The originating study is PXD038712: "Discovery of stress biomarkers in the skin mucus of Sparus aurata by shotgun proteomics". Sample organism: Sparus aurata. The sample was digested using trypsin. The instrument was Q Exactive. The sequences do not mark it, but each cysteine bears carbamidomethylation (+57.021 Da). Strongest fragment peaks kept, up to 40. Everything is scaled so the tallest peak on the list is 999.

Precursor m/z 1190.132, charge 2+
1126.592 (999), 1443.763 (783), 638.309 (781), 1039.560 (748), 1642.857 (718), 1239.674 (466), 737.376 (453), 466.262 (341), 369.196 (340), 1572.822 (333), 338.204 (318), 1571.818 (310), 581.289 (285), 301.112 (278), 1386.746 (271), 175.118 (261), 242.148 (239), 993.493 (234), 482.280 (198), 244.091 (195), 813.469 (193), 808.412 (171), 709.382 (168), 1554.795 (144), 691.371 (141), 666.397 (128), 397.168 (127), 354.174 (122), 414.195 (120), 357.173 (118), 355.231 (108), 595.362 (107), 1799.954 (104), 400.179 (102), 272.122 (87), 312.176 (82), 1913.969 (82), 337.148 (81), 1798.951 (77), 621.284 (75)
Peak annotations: 175.118 = y1 +R | 312.176 = y2 +H | 369.196 = y3 +G | 482.280 = y4 +L | 595.362 = y5 +L | 666.397 = y6 +A | 813.469 = y7 +F | 1039.560 = y9 +PE | 1126.592 = y10 +S | 1239.674 = y11 +I | 1386.746 = y12 +F | 1443.763 = y13 +G | 1571.818 = y14 +Q | 1642.857 = y15 +A | 1798.951 = y17 +GV | 1913.969 = y18 +D | 338.204 = b3 +(-17.03)-QLL | 466.262 = b4 +Q | 581.289 = b5 +D | 638.309 = b6 +G | 737.376 = b7 +V | 808.412 = b8 +A | 993.493 = b10 +QG | 1554.795 = y14-NH3 | 621.284 = b6-NH3 | 709.382 = a7 | 242.148 = int. LQ | 244.091 = int. QD | 272.122 = int. DGV | 301.112 = int. QDG | 355.231 = int. LLQ | 357.173 = int. LQD | 400.179 = int. QDGV | 414.195 = int. LQDG | 1572.822 = y14 isotope | 1799.954 = y17 isotope
First choice: (-17.03)-QLLQDGVAQGFISPEFALLGHR [0.99]
PTMs: cyclisation to pyroglutamate on the N-terminus
Formula: C109H167N29O31
Calculated mass: 2378.2383 Da
Intensity explained: 96%
Backbone bonds with an ion: 18 of 21
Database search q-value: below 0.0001
Measured neutral mass: 2378.249 Da
Residues whose order the peaks leave open: Q1-L3, P14-E15